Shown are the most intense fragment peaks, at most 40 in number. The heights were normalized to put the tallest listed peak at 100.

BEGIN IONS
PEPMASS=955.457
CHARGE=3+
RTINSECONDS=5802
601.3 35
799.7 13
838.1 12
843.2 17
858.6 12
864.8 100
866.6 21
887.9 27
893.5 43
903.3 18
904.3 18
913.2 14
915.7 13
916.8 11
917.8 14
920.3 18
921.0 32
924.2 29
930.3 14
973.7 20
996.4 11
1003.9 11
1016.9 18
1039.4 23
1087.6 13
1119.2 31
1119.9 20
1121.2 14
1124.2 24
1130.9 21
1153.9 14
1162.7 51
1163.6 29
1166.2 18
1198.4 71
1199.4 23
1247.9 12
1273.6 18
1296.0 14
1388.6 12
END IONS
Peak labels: 601.3 (y5) | 1039.4 (y9) | 1273.6 (y11) | 838.1 (y16++) | 930.3 (y18++) | 973.7 (y19++) | 1119.2 (y22++) | 1162.7 (y23++) | 1198.4 (y24++) | 1247.9 (y25++) | 1296.0 (y26++) | 864.8 (y26+++) | 893.5 (y27+++) | 913.2 (b20++) | 921.0 (y18-H2O++)
Call: VSSPVASGM(ox)SSPSGGSTVSFSHTLPDFSK(+8) [highly likely]
Modified residues: oxidation on M9 and a heavy SILAC label on K29; Cleavages seen: 12 of 28; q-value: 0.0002; Source protein: Tensin-1 (TNS1, Q9HBL0); Protein positions: 1515-1543; Protein's organism: Homo sapiens; Precursor neutral mass: 2863.349 Da

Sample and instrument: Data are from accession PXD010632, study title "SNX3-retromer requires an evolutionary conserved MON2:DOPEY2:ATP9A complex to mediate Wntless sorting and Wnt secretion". This sample is of Homo sapiens origin. Digestion: trypsin. Mass spectrometer LTQ Orbitrap Velos, fragmentation CID. Expect fragment mass errors of up to 0.5 m/z.